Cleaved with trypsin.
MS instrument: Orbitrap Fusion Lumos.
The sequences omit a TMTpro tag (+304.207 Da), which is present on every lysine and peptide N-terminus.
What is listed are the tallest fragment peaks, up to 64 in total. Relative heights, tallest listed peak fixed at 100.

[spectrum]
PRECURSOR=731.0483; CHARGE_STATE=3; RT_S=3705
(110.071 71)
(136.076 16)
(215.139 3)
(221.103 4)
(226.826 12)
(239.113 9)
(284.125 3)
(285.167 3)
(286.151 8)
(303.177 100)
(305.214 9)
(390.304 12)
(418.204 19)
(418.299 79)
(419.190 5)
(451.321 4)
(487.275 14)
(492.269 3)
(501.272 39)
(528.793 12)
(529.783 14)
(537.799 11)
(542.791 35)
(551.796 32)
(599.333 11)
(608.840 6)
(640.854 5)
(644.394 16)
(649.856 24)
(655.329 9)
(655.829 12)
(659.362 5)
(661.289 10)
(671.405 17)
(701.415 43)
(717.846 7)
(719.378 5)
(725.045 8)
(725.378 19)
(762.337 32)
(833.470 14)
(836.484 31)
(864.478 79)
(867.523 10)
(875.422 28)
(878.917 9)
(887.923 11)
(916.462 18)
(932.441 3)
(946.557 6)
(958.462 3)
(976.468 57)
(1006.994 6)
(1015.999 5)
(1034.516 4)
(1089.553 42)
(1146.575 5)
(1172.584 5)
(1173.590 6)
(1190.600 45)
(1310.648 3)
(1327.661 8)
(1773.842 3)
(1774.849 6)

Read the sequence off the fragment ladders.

A neutral mass of 2190.123 Da follows from the precursor at m/z 731.0483 with charge 3+.

y ladder, read from the C-terminal end, beginning with water plus a proton (19.018):
y2 303.177: +284.159 = possibly Q + R
y3 418.204: +115.027 = D
y5 661.289: +243.085 = possibly D + Q, or E + N, or G + W
y6 762.337: +101.048 = T
y7 875.422: +113.085 = L/I
y8 976.468: +101.046 = T
y9 1089.553: +113.085 = L/I
y10 1190.600: +101.047 = T
y11 1327.661: +137.061 = H
y(n) 1773.842: +446.181 = residues not identified by this step
Last y ion to whole peptide (MH+): 417.29 = L/I with the terminal +304.21

Series: b; read from: N-terminus; start: a proton (1.007):
b1 418.299: +417.292 = L/I with the terminal +304.21
b3 644.394: +226.095 = possibly E + P
b4 701.415: +57.021 = G
b5 864.478: +163.063 = Y

Result: L(226.095 Da)GYHTLTLT(243.085 Da)D(284.159 Da), incomplete where a mass is shown. L = Leu or Ile.

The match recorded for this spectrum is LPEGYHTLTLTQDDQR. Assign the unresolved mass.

226.095 Da is PE, whose residues add up to 226.095.
243.085 Da is QD, whose residues add up to 243.086.
284.159 Da is QR, whose residues add up to 284.160.
Total: 2190.124 Da calculated, 2190.123 Da from the precursor.

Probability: 99%
Matched peaks: 110.071 (imm H), 136.076 (imm Y), 215.139 (internal TL), 221.103 (internal HT-H2O), 239.113 (internal HT), 284.125 (internal PEG), 285.167 (y2-H2O), 286.151 (y2-NH3), 303.177 (y2), 305.214 (intact tag), 390.304 (a1), 418.204 (y3), 418.299 (b1), 492.269 (b6-H2O^2), 501.272 (b6^2), 542.791 (b7-H2O^2), 551.796 (b7^2), 599.333 (b8-H2O^2), 644.394 (b3), 649.856 (b9-H2O^2), 655.329 (y11-H2O^2), 655.829 (y11-H2O^2 iso1), 661.289 (y5), 701.415 (b4), 725.045 (precursor-H2O^3), 725.378 (precursor-NH3^3), 762.337 (y6), 836.484 (a5), 864.478 (b5), 875.422 (y7), 878.917 (y15-NH3^2), 958.462 (y8-H2O), 976.468 (y8), 1089.553 (y9), 1172.584 (y10-H2O), 1173.590 (y10-H2O iso1), 1190.600 (y10), 1327.661 (y11), 1773.842 (y15), 1774.849 (y15 iso1)